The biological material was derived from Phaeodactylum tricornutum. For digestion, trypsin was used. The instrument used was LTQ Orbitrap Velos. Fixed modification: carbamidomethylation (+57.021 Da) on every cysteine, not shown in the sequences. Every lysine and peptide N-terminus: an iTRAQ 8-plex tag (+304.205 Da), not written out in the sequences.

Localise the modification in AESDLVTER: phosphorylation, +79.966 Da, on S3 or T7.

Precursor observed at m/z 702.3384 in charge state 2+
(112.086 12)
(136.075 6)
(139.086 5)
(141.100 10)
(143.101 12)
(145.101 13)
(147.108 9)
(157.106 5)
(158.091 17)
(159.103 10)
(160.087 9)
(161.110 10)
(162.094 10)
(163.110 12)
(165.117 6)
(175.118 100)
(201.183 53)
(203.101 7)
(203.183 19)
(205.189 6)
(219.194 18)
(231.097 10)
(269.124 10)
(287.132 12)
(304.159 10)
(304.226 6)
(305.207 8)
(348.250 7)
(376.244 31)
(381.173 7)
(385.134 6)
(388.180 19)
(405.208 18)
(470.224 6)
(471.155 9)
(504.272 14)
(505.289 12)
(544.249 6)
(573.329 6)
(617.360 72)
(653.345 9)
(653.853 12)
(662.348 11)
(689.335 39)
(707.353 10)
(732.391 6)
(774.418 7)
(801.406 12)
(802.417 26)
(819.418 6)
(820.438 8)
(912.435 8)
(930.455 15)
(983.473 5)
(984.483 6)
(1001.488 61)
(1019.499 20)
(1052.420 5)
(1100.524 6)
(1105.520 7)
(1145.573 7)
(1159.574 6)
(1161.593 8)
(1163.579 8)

The location is S3: AES(+79.97)DLVTER. Looking at y3 at 405.208, y4 at 504.272 and y5 at 617.360, the match is with S3, not with T7.

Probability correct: 99%
Assigned peaks:
m/z 175.118: y1
m/z 304.159: y2
m/z 405.208: y3
m/z 504.272: y4
m/z 617.360: y5
m/z 732.391: y6
m/z 376.244: b1
m/z 505.289: b2
m/z 1100.524: b7
m/z 157.106: y1-18
m/z 158.091: y1-17
m/z 287.132: y2-17
m/z 388.180: y3-17
m/z 801.406: y7-98
m/z 930.455: y8-98
m/z 689.335: b4-98
m/z 802.417: b5-98
m/z 348.250: a1
m/z 653.345: p-98(2+)
m/z 203.101: internal TE-28
m/z 231.097: internal TE
m/z 112.086: imm. R-17